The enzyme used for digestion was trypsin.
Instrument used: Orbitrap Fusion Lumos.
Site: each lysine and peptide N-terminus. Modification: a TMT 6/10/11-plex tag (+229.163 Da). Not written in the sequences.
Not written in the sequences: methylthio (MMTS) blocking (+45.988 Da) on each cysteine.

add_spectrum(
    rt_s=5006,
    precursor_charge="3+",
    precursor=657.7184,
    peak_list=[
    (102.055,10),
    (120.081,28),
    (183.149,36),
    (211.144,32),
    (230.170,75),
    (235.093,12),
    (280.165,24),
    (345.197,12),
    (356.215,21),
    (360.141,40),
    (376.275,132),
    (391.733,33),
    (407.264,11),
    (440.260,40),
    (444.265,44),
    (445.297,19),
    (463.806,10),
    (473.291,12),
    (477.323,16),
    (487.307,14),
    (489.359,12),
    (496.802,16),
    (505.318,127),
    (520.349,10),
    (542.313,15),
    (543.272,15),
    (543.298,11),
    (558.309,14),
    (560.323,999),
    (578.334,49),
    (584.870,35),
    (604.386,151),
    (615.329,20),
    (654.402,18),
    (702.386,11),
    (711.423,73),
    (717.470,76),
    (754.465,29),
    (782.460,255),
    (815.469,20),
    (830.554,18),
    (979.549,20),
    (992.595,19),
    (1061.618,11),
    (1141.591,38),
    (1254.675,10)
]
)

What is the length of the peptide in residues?
Its length is 14 residues.

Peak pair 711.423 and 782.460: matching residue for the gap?
The gap is 71.037, which matches alanine (A), residue mass 71.037.

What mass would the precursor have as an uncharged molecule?
1970.133 Da, obtained as 3 × (m/z − 1.00728).

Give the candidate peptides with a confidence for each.
DVPLGAPLCIIVEK
Match probability: 99%
Next best: n/a

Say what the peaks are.
y1 (376.28) | y2 (505.32) | y3 (604.39) | y4 (717.47) | y5 (830.55) | y6 (979.55) | b1 (345.20) | b2 (444.27) | b4 (654.40) | b5 (711.42) | b6 (782.46) | b8 (992.60) | b9 (1141.59) | b10 (1254.68) | y2-H2O (487.31) | y5-NH3²⁺ (407.26) | a6 (754.47) | internal-PLC (360.14) | imm(E) (102.06) | tag ion (230.17)

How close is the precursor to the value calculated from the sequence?
The calculated m/z equals 657.7190; accordingly, the error equals -0.8 ppm.

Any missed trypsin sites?
Zero missed sites.